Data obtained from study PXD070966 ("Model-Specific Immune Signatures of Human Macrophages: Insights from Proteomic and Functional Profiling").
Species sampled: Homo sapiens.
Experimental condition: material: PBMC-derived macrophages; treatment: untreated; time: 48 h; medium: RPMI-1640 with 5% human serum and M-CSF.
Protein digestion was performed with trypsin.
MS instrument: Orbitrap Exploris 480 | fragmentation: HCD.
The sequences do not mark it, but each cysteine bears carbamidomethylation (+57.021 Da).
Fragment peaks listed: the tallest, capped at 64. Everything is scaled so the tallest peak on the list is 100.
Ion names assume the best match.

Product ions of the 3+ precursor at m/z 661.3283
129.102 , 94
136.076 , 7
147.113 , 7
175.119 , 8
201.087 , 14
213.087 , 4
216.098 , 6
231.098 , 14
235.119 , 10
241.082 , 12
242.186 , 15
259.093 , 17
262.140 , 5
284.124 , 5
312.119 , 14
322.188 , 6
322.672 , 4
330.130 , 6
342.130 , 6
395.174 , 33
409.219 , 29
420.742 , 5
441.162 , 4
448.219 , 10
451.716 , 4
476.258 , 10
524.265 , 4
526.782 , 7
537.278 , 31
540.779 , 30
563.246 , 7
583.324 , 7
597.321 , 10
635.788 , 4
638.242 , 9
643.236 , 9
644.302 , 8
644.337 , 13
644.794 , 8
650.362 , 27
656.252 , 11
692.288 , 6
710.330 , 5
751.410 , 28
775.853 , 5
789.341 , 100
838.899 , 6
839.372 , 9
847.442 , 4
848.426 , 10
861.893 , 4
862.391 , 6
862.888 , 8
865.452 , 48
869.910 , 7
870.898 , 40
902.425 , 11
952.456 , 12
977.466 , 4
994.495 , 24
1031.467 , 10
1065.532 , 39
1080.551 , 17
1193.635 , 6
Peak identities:
147.11 → y1
262.14 → y2
448.22 → y3
563.25 → y4
692.29 → y5
789.34 → y6
395.17 → y6(2+)
902.43 → y7
451.72 → y7(2+)
1031.47 → y8
870.90 → y14(2+)
242.19 → b2
476.26 → b8(2+)
1080.55 → b9
540.78 → b9(2+)
1193.64 → b10
597.32 → b10(2+)
129.10 → y1-18
216.10 → y3-17(2+)
838.90 → y14-64(2+)
861.89 → y14-18(2+)
862.39 → y14-17(2+)
342.13 → internal-PED
643.24 → internal-PEDWD
710.33 → internal-PHLM(ox)SQ
862.89 → y14-17(2+) M+1
Assignment: IKPHLM(ox)SQELPEDWDK
Reliability: 99%
Error: +0.8 ppm | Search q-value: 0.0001 | From protein: Protein disulfide-isomerase (P4HB, P07237) | Protein's organism: Homo sapiens | Neutral mass: 1980.963 Da | Residues whose order the peaks leave open: I1-K2, P3-Q8
Another precursor seems to contribute: EEAENTLQSFR [z=2] - y1 175.12, b2 259.09, y2 322.19, b3 330.13, y3 409.22, y4 537.28, y5 650.36, y6 751.41, y7 865.45, y8 994.50, y9 1065.53